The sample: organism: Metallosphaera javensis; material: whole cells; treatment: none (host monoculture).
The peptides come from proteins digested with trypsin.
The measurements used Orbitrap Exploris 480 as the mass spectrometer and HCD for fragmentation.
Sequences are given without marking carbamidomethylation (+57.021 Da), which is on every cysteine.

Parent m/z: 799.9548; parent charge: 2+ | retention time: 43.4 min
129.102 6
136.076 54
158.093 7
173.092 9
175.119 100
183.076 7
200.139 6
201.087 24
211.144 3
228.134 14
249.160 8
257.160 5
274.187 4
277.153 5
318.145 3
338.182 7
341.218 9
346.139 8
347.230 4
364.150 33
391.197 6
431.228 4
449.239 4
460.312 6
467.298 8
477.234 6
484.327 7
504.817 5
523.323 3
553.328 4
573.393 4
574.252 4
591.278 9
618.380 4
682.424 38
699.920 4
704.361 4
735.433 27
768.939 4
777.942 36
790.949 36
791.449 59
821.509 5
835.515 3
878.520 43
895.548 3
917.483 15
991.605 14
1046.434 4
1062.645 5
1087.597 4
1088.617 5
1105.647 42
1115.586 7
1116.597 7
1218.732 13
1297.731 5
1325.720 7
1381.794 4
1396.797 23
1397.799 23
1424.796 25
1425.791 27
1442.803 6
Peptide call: EAYINIGRPTPLVR
ID confidence: 99%
Chemical formula: C72H119N21O20
Monoisotopic mass: 1597.8940 Da
Intensity explained: 88%
Bonds covered: 10 of 13
Measured neutral mass: 1597.895 Da
Order not shown by the fragments: G7-R8, P9-T10, P11-L12
What each peak is: imm Y 136.076, y1-NH3 158.093, a2 173.092, y1 175.119, b2-H2O 183.076, IN-CO internal 200.139, b2 201.087, PL internal 211.144, IN internal 228.134, YI-CO internal 249.160, y2-NH3 257.160, y2 274.187, YI internal 277.153, INI internal 341.218, b3-H2O 346.139, b3 364.150, YIN internal 391.197, a4 449.239, y4-NH3 467.298, b4 477.234, y4 484.327, y9 2+ 504.817, y10-NH3 2+ 553.328, b5-NH3 574.252, b5 591.278, y11 2+ 618.380, y6 682.424, y12 2+ 699.920, b6 704.361, y13 2+ 735.433, prec-H2O 2+ 790.949, prec-H2O 2+ isotope 791.449, y8-NH3 878.520, y8 895.548, b8 917.483, y9-NH3 991.605, y10-NH3 1105.647, b10 1115.586, b10 isotope 1116.597, y11-NH3 1218.732, a12 1297.731, b12 1325.720, y12-NH3 1381.794, a13 1396.797, a13 isotope 1397.799, b13 1424.796, b13 isotope 1425.791